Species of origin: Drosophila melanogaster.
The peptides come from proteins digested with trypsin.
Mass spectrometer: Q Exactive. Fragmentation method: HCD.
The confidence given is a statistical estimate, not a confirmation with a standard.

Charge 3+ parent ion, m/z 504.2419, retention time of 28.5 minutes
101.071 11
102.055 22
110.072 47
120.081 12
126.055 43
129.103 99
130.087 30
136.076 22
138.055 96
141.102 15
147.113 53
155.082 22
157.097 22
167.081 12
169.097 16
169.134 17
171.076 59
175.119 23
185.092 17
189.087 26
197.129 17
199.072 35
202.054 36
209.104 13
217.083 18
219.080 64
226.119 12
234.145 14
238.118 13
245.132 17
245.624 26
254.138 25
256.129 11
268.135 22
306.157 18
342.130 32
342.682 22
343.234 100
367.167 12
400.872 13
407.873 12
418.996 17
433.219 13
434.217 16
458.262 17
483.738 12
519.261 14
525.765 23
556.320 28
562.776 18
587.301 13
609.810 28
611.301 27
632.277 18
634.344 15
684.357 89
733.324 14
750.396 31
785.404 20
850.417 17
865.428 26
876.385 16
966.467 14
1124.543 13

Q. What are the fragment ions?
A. 175.119 is y1 +R; 556.320 is y6; 750.396 is y8 +GH; 865.428 is y9 +N[Deamidated]; 433.219 is y9^2+; 966.467 is y10 +T; 483.738 is y10^2+; 519.261 is y11^2+ +A; 1124.543 is y12 +S; 562.776 is y12^2+; 611.301 is y13^2+ +P; 407.873 is y13^3+; 219.080 is b2 +AM[Oxidation]; 155.082 is b2-CH4SO; 226.119 is b3-CH4SO; 110.072 is imm. H

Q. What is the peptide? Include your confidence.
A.
- AM[Oxidation]APSATN[Deamidated]GHGAGPVR (99%)